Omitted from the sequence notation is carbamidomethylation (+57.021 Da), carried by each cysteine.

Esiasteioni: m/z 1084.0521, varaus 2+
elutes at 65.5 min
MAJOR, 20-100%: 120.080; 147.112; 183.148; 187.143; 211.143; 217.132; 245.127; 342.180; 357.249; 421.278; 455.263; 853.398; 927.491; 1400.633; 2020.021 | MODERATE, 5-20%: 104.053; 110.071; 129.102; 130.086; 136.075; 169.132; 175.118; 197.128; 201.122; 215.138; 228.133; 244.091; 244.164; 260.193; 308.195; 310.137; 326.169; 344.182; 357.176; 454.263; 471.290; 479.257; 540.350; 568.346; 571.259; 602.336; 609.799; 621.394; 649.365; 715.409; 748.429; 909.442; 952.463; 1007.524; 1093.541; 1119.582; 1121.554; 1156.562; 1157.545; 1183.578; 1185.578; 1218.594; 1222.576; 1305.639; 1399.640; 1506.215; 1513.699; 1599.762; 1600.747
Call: FPPLISINENDPDLMNPIK - very likely
Chemical formula: C98H155N23O30S
Calculated mass: 2166.1031 Da
Intensity explained: 66%
Backbone bonds with an ion: 13 of 18
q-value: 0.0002
Order taken from the database: S6-I7, N8-E9, N10-D11, P12-D13, L14-M15
Interpreted peaks:
147.112 y1 +K
260.193 y2 +I
357.249 y3 +P
471.290 y4 +N
715.409 y6 +LM
927.491 y8 +PD
1156.562 y10 +ND
1399.640 y12 +NE
1599.762 y14 +SI
2020.021 y18
245.127 b2 +FP
342.180 b3 +P
455.263 b4 +L
568.346 b5 +I
129.102 y1-18
130.086 y1-17
454.263 y4-17
217.132 a2
540.350 a5
183.148 internal PL-28
201.122 internal IS
211.143 internal PL
228.133 internal IN
244.091 internal NE
308.195 internal PPL
326.169 internal PDL
357.176 internal INE
421.278 internal PPLI
621.394 internal PPLISI
104.053 imm(M)
120.080 imm(F)
1400.633 y12 isotope

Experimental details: The sample originates from Mus musculus. The digestion used trypsin. Note that the instrument was Q Exactive.